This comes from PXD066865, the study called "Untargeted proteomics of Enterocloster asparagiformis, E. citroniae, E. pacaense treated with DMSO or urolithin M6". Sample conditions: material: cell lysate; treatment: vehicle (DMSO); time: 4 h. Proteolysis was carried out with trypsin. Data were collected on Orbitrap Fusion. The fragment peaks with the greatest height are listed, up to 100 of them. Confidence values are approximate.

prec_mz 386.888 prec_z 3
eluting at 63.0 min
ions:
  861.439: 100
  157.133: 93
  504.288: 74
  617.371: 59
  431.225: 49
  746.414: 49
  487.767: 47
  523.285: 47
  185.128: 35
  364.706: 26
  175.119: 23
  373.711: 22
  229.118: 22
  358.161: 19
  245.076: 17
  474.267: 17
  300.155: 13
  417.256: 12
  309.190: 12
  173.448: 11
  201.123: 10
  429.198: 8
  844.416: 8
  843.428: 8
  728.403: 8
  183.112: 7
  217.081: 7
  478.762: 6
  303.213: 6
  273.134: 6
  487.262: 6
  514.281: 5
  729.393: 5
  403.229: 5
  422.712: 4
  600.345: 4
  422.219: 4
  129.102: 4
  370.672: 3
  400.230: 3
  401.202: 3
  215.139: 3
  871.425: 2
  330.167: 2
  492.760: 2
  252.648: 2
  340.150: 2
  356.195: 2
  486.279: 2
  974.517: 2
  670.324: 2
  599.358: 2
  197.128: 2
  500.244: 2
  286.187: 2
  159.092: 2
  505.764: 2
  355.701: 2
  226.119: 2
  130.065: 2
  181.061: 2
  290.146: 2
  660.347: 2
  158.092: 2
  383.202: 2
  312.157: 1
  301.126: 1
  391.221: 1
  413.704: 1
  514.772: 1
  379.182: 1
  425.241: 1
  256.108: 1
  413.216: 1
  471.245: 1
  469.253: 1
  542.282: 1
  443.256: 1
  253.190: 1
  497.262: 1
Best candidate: IALDELSNKR
Assignment confidence: 99%
Alternative assignments: -
Modifications: none; Molecular formula: C49H87N15O17; Theoretical neutral mass: 1157.6404 Da; Backbone bonds with an ion: 9 of 9; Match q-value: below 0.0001; Source protein: Phosphoenolpyruvate carboxykinase (ATP) (pckA, C0D045); Taxon: [Clostridium] asparagiforme
Fragment ions: {"861.439": "y(7)", "157.133": "a(2)", "504.288": "y(4)", "617.371": "y(5)", "431.225": "y(7) 2+", "746.414": "y(6)", "487.767": "y(8) 2+", "523.285": "y(9) 2+", "185.128": "b(2)", "364.706": "y(6)-H2O 2+", "175.119": "y(1)", "373.711": "y(6) 2+", "229.118": "internal LD", "358.161": "internal LDE", "245.076": "internal DE", "300.155": "internal ALD", "417.256": "y(3)", "309.190": "y(5) 2+", "201.123": "internal LS", "429.198": "internal ALDE", "844.416": "y(7)-NH3", "843.428": "y(7)-H2O", "728.403": "y(6)-H2O", "183.112": "internal LS-H2O", "217.081": "internal DE-CO", "478.762": "y(8)-H2O 2+", "303.213": "y(2)", "487.262": "y(4)-NH3", "514.281": "y(9)-H2O 2+", "729.393": "y(6)-NH3", "422.712": "y(7)-NH3 2+", "600.345": "y(5)-NH3", "422.219": "y(7)-H2O 2+", "400.230": "y(3)-NH3", "330.167": "internal ELS", "252.648": "y(4) 2+", "340.150": "internal LDE-H2O", "486.279": "y(4)-H2O", "974.517": "y(8)", "599.358": "y(5)-H2O", "286.187": "y(2)-NH3", "158.092": "y(1)-NH3", "312.157": "internal ELS-H2O", "514.772": "y(9)-NH3 2+", "471.245": "internal LDEL", "542.282": "b(5)"}